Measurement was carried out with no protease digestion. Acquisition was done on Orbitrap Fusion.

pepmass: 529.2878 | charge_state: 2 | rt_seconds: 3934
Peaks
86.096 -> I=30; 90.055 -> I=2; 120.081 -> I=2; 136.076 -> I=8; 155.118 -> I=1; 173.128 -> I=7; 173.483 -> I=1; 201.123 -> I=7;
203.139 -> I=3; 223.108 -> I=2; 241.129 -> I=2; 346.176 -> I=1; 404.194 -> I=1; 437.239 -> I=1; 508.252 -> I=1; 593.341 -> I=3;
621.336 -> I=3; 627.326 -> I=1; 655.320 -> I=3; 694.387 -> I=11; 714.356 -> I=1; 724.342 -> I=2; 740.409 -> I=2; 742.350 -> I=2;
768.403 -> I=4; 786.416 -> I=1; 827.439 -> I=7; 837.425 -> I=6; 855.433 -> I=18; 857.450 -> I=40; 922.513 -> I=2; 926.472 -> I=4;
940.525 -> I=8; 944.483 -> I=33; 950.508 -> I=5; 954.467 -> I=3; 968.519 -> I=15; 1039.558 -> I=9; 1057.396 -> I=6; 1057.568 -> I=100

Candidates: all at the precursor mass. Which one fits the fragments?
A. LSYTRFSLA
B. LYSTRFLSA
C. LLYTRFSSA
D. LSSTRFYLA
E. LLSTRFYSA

Candidate A, LSYTRFSLA.

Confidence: firm
Ion assignments:
mz,ion
86.096,immonium L/I
90.055,y(1)
120.081,immonium F
136.076,immonium Y
173.128,a(2)
201.123,b(2)
203.139,y(2)
346.176,b(3)-H2O
437.239,y(4)
508.252,internal SYTR
593.341,y(5)
621.336,b(5)
694.387,y(6)
740.409,a(6)
768.403,b(6)
827.439,a(7)
837.425,b(7)-H2O
855.433,b(7)
857.450,y(7)
926.472,y(8)-H2O
940.525,a(8)
944.483,y(8)
950.508,b(8)-H2O
968.519,b(8)
1057.568,precursor